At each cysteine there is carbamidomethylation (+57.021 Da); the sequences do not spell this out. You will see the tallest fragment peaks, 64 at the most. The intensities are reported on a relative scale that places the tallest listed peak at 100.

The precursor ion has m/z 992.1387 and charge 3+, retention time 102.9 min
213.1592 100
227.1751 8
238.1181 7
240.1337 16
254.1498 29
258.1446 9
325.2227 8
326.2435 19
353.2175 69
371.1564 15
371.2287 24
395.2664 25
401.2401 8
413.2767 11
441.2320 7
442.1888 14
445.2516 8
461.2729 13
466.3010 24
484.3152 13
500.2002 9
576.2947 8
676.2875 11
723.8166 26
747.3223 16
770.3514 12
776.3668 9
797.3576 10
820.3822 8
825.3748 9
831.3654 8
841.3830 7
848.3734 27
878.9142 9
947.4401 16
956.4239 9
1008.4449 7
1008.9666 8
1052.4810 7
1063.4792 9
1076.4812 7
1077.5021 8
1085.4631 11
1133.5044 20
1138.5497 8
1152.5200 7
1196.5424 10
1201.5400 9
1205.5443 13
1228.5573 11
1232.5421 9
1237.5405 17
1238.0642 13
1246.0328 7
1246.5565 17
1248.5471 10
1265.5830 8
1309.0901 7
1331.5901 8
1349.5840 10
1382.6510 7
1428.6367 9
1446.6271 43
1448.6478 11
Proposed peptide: VIISAPSADAPMFVM[+15.9949]GM[+15.9949]NQDKYDNSLK 55%; alternatively VIISAPSADAPM[+15.9949]FVMGM[+15.9949]NQDKYDNSLK 35%
Positional isomers that this scan does not fully resolve.
Observed mass: 2973.394 Da
Ions assigned, assuming the first: b(2) (213.1592); b(3) (326.2435); int(PSAD) (371.1564); b(4)-H2O (395.2664); b(4) (413.2767); int(PSADA) (442.1888); y(4) (461.2729); b(5)-H2O (466.3010); b(5) (484.3152); y(5) (576.2947); y(18)-NH3²⁺ (1052.4810); y(22)-NH3²⁺ (1237.5405); y(22)²⁺ (1246.0328); b(23)-H2O²⁺ (1248.5471); b(25)-NH3²⁺ (1349.5840); y(12) (1428.6367)

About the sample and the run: Sampled organism(s): Cricetulus griseus. Sample details: strain: CHO-K1 (monoclonal antibody producing); material: cells; medium: SFM-II; treatment: temperature shift to 31 °C. The proteins underwent trypsin digestion. Tandem mass spectra were obtained on Orbitrap Eclipse by means of HCD fragmentation.